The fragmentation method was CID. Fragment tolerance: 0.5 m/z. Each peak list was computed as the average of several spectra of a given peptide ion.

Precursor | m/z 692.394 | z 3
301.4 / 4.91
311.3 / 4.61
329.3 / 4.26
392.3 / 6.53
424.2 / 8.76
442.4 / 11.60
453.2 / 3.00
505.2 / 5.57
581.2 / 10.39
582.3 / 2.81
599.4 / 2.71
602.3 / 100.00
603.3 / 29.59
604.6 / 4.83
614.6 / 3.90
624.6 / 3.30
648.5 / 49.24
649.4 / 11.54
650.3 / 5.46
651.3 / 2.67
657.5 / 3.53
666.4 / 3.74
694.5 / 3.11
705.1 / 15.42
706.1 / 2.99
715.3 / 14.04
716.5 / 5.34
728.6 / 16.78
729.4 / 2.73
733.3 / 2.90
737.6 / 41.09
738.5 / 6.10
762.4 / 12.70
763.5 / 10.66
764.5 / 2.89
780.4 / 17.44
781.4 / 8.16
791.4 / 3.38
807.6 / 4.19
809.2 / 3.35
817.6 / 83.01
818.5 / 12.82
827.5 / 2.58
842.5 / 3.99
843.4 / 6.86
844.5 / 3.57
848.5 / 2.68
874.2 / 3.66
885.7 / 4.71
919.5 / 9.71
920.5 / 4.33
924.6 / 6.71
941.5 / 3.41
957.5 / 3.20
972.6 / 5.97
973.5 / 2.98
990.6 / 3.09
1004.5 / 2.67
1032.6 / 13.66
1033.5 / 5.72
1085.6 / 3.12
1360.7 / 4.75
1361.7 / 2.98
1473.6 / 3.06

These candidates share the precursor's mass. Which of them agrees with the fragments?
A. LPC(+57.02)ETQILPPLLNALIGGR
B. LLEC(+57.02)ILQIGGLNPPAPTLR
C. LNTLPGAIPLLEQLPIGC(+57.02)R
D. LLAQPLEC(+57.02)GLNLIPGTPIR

C (LNTLPGAIPLLEQLPIGC(+57.02)R). Matched b and y fragment ions: 3 for A, 3 for B, 20 for C and 1 for D.

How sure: very strong
Fragment ions:
* 392.3 = y3
* 505.2 = y4
* 602.3 = y5
* 715.3 = y6
* 843.4 = y7
* 1085.6 = y9
* 648.5 = y11++
* 705.1 = y12++
* 817.6 = y15++
* 874.2 = y16++
* 924.6 = y17++
* 329.3 = b3
* 442.4 = b4
* 780.4 = b8
* 990.6 = b10
* 1360.7 = b13
* 737.6 = b14++
* 842.5 = b16++
* 424.2 = b4-H2O
* 762.4 = b8-H2O
* 728.6 = b14-H2O++
* 603.3 = y5 M+1
* 781.4 = b8 M+1
* 844.5 = y7 M+1
* 1361.7 = b13 M+1